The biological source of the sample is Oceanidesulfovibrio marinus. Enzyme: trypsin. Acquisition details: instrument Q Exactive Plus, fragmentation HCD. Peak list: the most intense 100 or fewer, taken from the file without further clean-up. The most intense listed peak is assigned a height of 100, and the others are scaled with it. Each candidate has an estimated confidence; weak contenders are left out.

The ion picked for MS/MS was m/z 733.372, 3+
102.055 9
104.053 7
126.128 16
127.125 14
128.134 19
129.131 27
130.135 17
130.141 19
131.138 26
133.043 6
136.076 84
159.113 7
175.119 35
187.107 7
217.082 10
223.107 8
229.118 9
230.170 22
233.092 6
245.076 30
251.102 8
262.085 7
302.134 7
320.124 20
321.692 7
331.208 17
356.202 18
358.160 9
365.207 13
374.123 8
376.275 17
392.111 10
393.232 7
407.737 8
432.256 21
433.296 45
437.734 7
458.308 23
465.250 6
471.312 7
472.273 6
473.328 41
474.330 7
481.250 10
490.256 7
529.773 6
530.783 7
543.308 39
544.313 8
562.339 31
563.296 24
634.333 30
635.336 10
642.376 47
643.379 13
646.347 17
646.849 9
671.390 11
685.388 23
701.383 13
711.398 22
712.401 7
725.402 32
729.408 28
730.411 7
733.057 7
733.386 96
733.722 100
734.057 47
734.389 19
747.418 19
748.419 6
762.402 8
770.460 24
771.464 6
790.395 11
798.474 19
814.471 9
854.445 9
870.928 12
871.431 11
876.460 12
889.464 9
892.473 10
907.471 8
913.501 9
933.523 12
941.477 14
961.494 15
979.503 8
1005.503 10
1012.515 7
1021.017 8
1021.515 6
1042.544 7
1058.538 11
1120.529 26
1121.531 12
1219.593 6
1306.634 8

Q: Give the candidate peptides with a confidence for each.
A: [TMT6plex]-GGAGAVSYSVDEELAMTGVR [high, 99%]

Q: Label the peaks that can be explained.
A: 102.055 imm(E) | 104.053 imm(M) | 126.128 reporter ion | 127.125 reporter ion | 128.134 reporter ion | 129.131 reporter ion | 130.135 reporter ion | 130.141 reporter ion | 131.138 reporter ion | 136.076 imm(Y) | 175.119 y1 | 230.170 whole tag | 302.134 internal SVD | 331.208 y3 | 365.207 y7-H2O²⁺ | 432.256 y4 | 472.273 b4 | 543.308 b5 | 544.313 b5 13C | 563.296 y5 | 634.333 y6 | 635.336 y6 13C | 642.376 b6 | 643.379 b6 13C | 711.398 b7-H2O | 712.401 b7-H2O 13C | 729.408 b7 | 730.411 b7 13C | 747.418 y7 | 748.419 y7 13C | 876.460 y8 | 892.473 b8 | 961.494 b9-H2O | 979.503 b9 | 1005.503 y9 | 1120.529 y10 | 1121.531 y10 13C | 1219.593 y11 | 1306.634 y12
Probable second peptide in the scan: [TMT6plex]-AMGPVIDEM[Oxidation]ASEYEGK[TMT6plex], charge 3, m/z 734.37; its peaks: 376.275 y1 | 433.296 y2 | 562.339 y3 | 685.388 b5 | 725.402 y4 | 798.474 b6 | 854.445 y5 | 913.501 b7 | 941.477 y6 | 1012.515 y7 | 1042.544 b8